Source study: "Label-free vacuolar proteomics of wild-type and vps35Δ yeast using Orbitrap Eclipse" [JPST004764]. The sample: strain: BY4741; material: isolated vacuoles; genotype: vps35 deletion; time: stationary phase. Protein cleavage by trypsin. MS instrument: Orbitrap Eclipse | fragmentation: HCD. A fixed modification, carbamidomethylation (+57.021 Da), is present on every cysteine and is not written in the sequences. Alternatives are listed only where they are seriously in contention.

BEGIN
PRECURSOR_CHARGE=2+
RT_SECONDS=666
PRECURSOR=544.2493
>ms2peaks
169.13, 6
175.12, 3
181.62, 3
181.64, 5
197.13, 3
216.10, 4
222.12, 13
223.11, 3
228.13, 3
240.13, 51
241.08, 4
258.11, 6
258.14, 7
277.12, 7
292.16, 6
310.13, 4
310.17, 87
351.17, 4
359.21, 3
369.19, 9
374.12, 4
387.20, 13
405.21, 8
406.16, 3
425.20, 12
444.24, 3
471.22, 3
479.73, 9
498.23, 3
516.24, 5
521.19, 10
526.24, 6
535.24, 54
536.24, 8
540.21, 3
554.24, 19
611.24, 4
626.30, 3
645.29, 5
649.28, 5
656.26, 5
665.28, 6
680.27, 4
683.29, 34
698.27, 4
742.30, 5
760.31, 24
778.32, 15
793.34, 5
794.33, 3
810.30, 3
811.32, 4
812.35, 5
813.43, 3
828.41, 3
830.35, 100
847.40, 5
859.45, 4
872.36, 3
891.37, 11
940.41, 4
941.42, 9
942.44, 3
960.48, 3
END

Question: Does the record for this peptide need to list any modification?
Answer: No modifications to list.

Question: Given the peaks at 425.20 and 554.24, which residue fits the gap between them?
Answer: It works out to 129.04, which fits glutamate (E) (residue mass 129.04).

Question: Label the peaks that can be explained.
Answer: y2 310.17; y3 425.20; y4 554.24; y5 683.29; y6 830.35; y7^2 479.73; b2 258.14; b3 405.21; b6 778.32; y2-H2O 292.16; y5-H2O 665.28; y6-H2O 812.35; y7-NH3 941.42; y7-NH3^2 471.22; b2-H2O 240.13; b3-H2O 387.20; b4-H2O 516.24; b5-H2O 645.29; b6-H2O 760.31; precursor-H2O^2 535.24; int(FE) 277.12; int(FEE) 406.16; int(FEED) 521.19

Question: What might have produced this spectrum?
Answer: EKFEEDYK [confident]

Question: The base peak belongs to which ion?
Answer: The m/z 830.35 peak is y6, meaning the last 6 residues (FEEDYK), charge 1+.

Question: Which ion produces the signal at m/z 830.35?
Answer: The signal at m/z 830.35 corresponds to y6, namely the last 6 residues (FEEDYK), charge 1+.